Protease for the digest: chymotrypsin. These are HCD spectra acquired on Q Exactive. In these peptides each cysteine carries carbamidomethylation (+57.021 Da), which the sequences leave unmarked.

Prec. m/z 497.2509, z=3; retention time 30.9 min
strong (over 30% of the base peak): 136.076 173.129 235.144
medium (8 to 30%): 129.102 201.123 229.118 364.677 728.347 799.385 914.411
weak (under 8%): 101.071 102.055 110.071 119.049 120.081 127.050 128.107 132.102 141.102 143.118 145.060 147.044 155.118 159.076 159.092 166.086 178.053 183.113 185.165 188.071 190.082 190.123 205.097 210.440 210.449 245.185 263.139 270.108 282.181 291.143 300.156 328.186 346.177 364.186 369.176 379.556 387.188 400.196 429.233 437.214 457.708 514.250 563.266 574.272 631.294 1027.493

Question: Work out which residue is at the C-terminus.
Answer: That is phenylalanine (F).

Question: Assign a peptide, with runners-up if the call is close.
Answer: YVTVIDAPGHRDF (0.99)

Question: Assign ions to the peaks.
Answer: 110.071 (imm. H), 120.081 (imm. F), 136.076 (imm. Y), 166.086 (y1), 173.129 (VT-28 internal), 183.113 (VT-18 internal), 201.123 (VT internal), 229.118 (ID internal), 235.144 (a2), 263.139 (b2), 300.156 (IDA internal), 328.186 (VID internal), 346.177 (b3-18), 364.186 (b3), 364.677 (y6(2+)), 400.196 (y7(2+)), 429.233 (TVID internal), 437.214 (y3), 457.708 (y8(2+)), 514.250 (y9(2+)), 563.266 (PGHRD internal), 574.272 (y4), 631.294 (y5), 728.347 (y6), 799.385 (y7), 914.411 (y8), 1027.493 (y9)

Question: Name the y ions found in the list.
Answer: y1, y3, y4, y5, y6, y7, y8 and y9.